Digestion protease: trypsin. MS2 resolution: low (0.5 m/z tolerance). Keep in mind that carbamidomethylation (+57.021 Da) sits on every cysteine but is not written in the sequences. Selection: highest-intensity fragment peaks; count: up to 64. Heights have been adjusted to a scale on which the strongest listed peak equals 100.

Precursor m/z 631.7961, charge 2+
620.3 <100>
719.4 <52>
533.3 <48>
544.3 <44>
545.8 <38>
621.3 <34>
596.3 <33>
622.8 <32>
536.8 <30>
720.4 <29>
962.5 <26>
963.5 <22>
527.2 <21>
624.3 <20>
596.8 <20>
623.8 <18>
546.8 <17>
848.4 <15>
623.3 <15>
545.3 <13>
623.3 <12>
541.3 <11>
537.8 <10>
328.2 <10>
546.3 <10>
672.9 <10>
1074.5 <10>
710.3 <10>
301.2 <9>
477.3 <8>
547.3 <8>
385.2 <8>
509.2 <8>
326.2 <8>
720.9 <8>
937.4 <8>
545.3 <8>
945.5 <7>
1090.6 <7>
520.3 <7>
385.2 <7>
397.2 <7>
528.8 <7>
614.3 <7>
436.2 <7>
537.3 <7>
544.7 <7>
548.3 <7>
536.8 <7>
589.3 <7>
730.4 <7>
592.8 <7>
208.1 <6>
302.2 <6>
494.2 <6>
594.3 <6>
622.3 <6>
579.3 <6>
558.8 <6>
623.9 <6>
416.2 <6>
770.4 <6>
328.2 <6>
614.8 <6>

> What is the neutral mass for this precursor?
1261.578 Da, calculated as (m/z − 1.00728) × 2.

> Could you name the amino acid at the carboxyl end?
Residue: lysine (K).

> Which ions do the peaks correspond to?
533.3 is y5; 620.3 is y6; 719.4 is y7; 848.4 is y8; 962.5 is y9; 1090.6 is y10; 545.8 is y10++; 596.3 is y11++; 301.2 is b3; 544.3 is b5; 730.4 is b7; 945.5 is y9-NH3; 536.8 is y10-H2O++; 397.2 is b4-H2O; 527.2 is b5-NH3; 770.4 is b8-NH3; 622.8 is p-H2O++; 621.3 is y6 13C; 720.4 is y7 13C

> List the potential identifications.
{"ATQNEVSGEEAK": "very high, 99%"}

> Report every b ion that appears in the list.
b3, b5 and b7.

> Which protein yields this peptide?
NADP-specific glutamate dehydrogenase 1 (GDH1, P07262), residues 314 to 325.

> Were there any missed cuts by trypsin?
The peptide contains none.

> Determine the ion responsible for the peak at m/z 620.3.
m/z 620.3: y6, the last 6 residues (SGEEAK), charge 1+.